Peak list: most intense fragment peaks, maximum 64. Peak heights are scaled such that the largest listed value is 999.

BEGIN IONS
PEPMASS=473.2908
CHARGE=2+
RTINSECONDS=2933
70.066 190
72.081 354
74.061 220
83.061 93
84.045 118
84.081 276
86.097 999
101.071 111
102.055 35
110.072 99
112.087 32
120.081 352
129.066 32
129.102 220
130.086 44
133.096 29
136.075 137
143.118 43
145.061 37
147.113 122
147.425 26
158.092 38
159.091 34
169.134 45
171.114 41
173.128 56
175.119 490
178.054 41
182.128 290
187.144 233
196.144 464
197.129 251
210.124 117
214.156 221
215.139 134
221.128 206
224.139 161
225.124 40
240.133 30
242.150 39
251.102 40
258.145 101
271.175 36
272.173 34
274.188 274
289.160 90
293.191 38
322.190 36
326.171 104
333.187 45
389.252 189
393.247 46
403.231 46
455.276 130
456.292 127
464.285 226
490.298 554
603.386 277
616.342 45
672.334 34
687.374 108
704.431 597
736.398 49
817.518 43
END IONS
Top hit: QLTLTTIR
Est. probability: 0.99
Molecular formula: C41H76N12O13
Monoisotopic mass: 944.5655 Da
Precursor error: +1.7 ppm
Bonds covered: 6 of 7
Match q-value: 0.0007
From protein: Carboxypeptidase (DPMN_175948, A0A9D4E979)
Residues: 458-465
Order taken from the database: T6-I7
What each peak is:
  74.061 T immonium
  84.045 Q-17 immonium
  86.097 L/I immonium
  101.071 a(1)
  112.087 R-17 immonium
  158.092 y(1)-17
  175.119 y(1)
  187.144 LT-28 internal
  197.129 LT-18 internal
  214.156 a(2)
  215.139 LT internal
  224.139 b(2)-18
  225.124 b(2)-17
  242.150 b(2)
  271.175 y(2)-17
  293.191 y(5)-18^2
  326.171 b(3)-17
  389.252 y(3)
  464.285 prec-18^2
  490.298 y(4)
  603.386 y(5)
  704.431 y(6)
  817.518 y(7)

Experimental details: Organism: Dreissena polymorpha. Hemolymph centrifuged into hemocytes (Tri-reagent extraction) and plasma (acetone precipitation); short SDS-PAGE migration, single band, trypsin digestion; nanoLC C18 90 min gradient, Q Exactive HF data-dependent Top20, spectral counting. Digest: trypsin. Acquisition was done on Q Exactive HF.